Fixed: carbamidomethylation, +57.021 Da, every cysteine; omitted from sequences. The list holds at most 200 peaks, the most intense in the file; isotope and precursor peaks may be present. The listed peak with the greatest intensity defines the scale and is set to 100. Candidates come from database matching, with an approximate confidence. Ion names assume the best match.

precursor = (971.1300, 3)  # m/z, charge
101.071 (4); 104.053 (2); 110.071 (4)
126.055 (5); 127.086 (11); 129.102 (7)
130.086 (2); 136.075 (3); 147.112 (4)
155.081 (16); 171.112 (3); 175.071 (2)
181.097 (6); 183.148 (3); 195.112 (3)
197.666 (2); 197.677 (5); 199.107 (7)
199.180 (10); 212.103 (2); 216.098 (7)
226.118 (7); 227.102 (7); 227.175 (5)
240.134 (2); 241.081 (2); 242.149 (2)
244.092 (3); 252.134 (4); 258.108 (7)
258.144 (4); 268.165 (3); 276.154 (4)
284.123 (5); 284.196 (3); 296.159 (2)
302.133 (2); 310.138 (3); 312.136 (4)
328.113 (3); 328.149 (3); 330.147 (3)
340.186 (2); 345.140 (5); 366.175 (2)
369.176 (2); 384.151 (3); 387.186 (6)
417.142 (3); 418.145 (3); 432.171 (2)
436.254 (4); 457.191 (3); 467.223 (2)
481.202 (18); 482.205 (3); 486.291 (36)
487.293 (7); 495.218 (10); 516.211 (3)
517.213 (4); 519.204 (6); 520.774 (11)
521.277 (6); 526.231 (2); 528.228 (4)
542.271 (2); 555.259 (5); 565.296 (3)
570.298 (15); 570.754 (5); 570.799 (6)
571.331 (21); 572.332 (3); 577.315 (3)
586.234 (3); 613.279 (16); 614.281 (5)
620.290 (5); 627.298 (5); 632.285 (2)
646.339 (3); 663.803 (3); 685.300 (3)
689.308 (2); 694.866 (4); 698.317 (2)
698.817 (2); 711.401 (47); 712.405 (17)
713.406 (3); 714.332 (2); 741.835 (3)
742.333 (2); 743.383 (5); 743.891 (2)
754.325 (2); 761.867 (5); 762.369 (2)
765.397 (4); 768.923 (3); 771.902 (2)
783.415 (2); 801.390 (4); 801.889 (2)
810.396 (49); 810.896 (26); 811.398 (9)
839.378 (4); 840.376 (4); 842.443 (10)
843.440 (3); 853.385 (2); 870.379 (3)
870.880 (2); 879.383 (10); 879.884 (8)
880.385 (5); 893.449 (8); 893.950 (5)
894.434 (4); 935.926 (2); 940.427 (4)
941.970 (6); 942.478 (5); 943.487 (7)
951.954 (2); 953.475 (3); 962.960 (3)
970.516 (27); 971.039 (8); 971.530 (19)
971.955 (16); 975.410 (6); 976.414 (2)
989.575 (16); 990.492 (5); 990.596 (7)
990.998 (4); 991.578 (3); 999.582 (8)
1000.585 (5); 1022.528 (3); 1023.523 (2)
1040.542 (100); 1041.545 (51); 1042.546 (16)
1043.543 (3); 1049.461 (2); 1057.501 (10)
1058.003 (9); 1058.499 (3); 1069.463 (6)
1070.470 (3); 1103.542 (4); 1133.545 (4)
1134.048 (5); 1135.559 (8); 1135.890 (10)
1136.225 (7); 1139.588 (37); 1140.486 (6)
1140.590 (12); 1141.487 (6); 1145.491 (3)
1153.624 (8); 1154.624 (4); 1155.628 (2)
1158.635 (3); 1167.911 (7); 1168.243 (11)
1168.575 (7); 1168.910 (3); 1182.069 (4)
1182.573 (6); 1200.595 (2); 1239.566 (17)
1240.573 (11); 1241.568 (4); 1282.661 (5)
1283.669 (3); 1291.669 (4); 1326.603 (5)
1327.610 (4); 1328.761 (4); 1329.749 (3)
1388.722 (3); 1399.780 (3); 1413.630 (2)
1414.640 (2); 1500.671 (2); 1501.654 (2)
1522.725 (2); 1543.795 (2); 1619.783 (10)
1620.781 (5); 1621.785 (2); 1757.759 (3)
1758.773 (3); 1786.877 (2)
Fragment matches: 147.112 is y_1 +K, 276.154 is y_2 +E, 486.291 is y_4 +PI, 711.401 is y_6 +PQ, 842.443 is y_7 +M, 943.487 is y_8 +T, 1040.542 is y_9 +P, 520.774 is y_9++, 1153.624 is y_10 +I, 577.315 is y_10++, 1282.661 is y_11 +E, 258.144 is b_2 +KE, 387.186 is b_3 +E, 613.279 is b_5 +PE, 839.378 is b_7 +PE, 940.427 is b_8 +T, 1069.463 is b_9 +E, 570.754 is b_10++ +A, 1239.566 is b_11 +V, 620.290 is b_11++, 1326.603 is b_12 +S, 663.803 is b_12++, 1413.630 is b_13 +S, 1500.671 is b_14 +S, 1757.759 is b_16 +QE, 879.383 is b_16++, 935.926 is b_17++ +I, 129.102 is y_1-H2O, 130.086 is y_1-NH3, 1022.528 is y_9-H2O, 240.134 is b_2-H2O, 369.176 is b_3-H2O, 526.231 is b_9-H2O++, 698.317 is b_13-H2O++, 741.835 is b_14-H2O++, 870.379 is b_16-H2O++, 284.123 is int. TEA-H2O, 302.133 is int. TEA, 310.138 is int. PET-H2O, 312.136 is int. PTM-H2O, 328.149 is int. PET, 330.147 is int. PTM, 340.186 is int. EIP, 345.140 is int. SQE, 432.171 is int. SSQE, 436.254 is int. PQPI, 457.191 is int. EPET, 528.228 is int. PETEA, 555.259 is int. PTMPQ, 565.296 is int. PQPIE, 627.298 is int. PETEAV, 101.071 is imm Q, 104.053 is imm M, 487.293 is y_4 iso1, 521.277 is y_9++ iso1, 614.281 is b_5 iso1, 698.817 is b_13-H2O++ iso1, 712.405 is y_6 iso1, 713.406 is y_6 iso2, 742.333 is b_14-H2O++ iso1, 840.376 is b_7 iso1, 843.440 is y_7 iso1, 870.880 is b_16-H2O++ iso1, 879.884 is b_16++ iso1, 880.385 is b_16++ iso2, 1023.523 is y_9-H2O iso1, 1041.545 is y_9 iso1, 1042.546 is y_9 iso2, 1043.543 is y_9 iso3, 1070.470 is b_9 iso1, 1154.624 is y_10 iso1, 1155.628 is y_10 iso2, 1240.573 is b_11 iso1, 1241.568 is b_11 iso2, 1283.669 is y_11 iso1, 1327.610 is b_12 iso1, 1414.640 is b_13 iso1, 1758.773 is b_16 iso1
Plausible peptides:
* KEEPEPETEAVSSSQEIPTMPQPIEK via the M+1 peak, moderate
* KEEPEPETEAVSSSQ[Deamidated]EIPTMPQPIEK, very weak
The extra dalton could be deamidation or an isotope peak.
From protein: Zinc finger MYND domain-containing protein 11 (ZMYND11, Q15326) | Observed mass: 2910.368 Da (M+1 peak)

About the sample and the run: Source organism: Homo sapiens. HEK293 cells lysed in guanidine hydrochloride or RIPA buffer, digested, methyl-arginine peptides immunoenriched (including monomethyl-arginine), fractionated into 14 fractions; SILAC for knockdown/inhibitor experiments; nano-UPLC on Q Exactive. Recorded for this sample: strain: HEK293; material: cells; extract: total proteome; method: SILAC labelling; fraction: 08. Cleavage enzyme: trypsin. For these spectra the fragmentation method was HCD.